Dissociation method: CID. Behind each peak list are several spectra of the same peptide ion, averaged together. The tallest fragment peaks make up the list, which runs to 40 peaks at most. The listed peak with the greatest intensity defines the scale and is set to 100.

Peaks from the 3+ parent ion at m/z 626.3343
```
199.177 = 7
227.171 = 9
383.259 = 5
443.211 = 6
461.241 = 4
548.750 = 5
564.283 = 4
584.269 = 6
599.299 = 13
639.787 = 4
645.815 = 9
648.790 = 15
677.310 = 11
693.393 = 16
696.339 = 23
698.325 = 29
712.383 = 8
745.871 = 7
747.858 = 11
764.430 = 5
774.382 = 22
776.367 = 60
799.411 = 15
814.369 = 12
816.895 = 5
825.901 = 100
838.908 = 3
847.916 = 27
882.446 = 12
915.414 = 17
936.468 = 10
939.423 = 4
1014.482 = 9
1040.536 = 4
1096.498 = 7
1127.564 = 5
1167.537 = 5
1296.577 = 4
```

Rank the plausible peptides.
IIVGVVEAC(cam)HSLGVMHR
Confidence: 0.99

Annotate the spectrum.
443.211: y3
599.299: y5
712.383: y6
799.411: y7
936.468: y8
1096.498: y9
548.750: y9++
1167.537: y10
584.269: y10++
1296.577: y11
648.790: y11++
698.325: y12++
747.858: y13++
776.367: y14++
825.901: y15++
882.446: y16++
227.171: b2
383.259: b4
639.787: y11-H2O++
816.895: y15-H2O++
199.177: a2

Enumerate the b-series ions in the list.
b2 and b4.